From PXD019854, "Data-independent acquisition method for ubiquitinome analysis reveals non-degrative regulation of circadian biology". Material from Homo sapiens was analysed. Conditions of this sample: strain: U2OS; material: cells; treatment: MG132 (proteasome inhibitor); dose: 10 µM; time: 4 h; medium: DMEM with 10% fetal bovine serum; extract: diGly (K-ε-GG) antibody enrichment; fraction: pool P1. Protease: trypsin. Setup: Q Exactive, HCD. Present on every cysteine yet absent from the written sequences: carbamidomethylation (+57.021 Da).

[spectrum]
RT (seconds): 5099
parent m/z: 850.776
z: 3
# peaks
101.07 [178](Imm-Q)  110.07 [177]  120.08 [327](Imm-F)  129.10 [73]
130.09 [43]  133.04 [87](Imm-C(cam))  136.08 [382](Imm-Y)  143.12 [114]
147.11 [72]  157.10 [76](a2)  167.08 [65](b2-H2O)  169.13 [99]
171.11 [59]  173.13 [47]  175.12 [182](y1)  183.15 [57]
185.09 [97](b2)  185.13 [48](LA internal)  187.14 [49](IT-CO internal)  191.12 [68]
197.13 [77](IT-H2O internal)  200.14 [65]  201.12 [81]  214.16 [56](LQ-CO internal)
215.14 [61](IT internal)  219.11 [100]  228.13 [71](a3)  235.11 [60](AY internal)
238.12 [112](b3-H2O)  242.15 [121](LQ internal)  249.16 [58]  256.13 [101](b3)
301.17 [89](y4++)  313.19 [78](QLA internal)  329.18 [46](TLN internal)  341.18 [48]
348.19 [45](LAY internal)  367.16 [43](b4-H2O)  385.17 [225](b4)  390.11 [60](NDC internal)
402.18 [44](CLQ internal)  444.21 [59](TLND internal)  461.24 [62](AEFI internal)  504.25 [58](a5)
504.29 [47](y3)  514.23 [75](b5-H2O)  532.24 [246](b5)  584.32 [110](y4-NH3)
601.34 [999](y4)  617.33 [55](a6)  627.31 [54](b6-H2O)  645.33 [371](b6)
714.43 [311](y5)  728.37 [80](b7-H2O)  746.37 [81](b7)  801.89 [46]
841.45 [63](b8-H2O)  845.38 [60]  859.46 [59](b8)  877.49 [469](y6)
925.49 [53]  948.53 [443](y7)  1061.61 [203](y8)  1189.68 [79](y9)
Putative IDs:
#1 PSAEFITLNDCLQLAYLPSK[GG]R - 99%
Modified residues: a diglycine remnant of ubiquitin on K20 | Molecular formula: C113H180N30O35S | Explained intensity: 84% | Backbone bonds with an ion: 15 of 20 | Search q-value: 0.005 | From protein: WD repeat-containing protein 11 (WDR11, Q9BZH6) | Organism: Homo sapiens